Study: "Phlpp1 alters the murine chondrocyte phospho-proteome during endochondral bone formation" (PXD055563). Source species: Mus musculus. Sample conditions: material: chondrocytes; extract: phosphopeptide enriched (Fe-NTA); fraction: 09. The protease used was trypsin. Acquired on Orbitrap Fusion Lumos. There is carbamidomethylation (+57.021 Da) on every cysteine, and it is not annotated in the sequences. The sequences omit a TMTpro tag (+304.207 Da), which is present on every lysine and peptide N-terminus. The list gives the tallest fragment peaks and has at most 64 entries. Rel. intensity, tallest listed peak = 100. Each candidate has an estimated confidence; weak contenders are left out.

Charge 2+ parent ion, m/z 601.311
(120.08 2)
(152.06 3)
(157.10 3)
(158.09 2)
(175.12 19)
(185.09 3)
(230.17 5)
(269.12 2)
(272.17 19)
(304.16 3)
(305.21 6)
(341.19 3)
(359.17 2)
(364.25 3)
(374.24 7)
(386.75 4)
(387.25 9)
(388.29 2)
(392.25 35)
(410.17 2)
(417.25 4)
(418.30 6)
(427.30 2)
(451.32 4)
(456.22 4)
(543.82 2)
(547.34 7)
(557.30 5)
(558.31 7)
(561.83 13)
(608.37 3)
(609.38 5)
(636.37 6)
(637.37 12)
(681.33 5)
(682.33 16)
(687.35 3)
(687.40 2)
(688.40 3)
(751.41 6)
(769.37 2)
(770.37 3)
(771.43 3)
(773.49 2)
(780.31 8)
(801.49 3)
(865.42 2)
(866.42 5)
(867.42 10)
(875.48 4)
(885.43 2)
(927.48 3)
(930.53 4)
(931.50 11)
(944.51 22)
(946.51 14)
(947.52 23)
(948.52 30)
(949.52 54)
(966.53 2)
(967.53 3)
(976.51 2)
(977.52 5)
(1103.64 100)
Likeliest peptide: LEAS[+79.9663]IER
P(correct): 0.90
Chemical formula: C42[13C]7H86N11[15N]2O19P
Bond coverage: 5 of 6
Taxon: Mus musculus
Neutral mass: 1200.607 Da
Order not fixed by the main ion series: A3-S4
Labelled peaks:
y(1)-NH3	158.09
y(1)	175.12
y(2)	304.16
cleaved tag	305.21
y(3)	417.25
b(1)	418.30
b(2)	547.34
y(5)-H3PO4	557.30
b(4)-H3PO4	687.40